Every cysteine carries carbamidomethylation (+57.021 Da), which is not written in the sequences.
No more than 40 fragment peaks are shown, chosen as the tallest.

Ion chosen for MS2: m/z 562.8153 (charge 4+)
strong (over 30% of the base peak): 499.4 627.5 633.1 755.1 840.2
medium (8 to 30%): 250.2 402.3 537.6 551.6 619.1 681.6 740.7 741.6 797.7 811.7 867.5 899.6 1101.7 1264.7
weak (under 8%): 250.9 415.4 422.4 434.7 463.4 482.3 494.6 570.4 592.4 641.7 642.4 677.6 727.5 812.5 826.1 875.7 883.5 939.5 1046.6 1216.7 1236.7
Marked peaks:
y3 +NLR	402.3
y4 +P	499.4
y4^2+	250.2
y5 +A	570.4
y6 +G	627.5
y16^3+	641.7
b4	463.4
b7 +YLQ	867.5
b9 +PH	1101.7
b9^2+	551.6
b10 +Y	1264.7
b10^2+	633.1
b11^2+ +P	681.6
b12^2+ +F	755.1
b13^2+ +I	811.7
b14^2+ +G	840.2
b15^2+ +A	875.7
y4-NH3	482.3
Proposed peptides: {"LIVHYLQPHYPFIGAPNLR": 0.99}
Formula: C109H162N28O24 | Monoisotopic mass: 2247.2317 Da | Error: +0.2 ppm | Explained intensity: 78% | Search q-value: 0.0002 | Precursor neutral mass: 2247.232 Da | Residues whose order the peaks leave open: L1-V3, Y5-Q7, P8-H9, N17-R19

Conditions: Recorded for this sample: run type: fraction series; organism: Candidatus Nanohaloarchaeum antarcticus with Halorubrum lacusprofundi (enrichment co-culture); material: cells (whole cell protein extract); extract: SDS-PAGE gel slice, in-gel trypsin digest; fraction: gel slice below 52 kDa. Cleaved with trypsin. The measurements were made on Orbitrap Fusion Lumos. Low-resolution MS/MS; allow 0.5 m/z on fragment masses.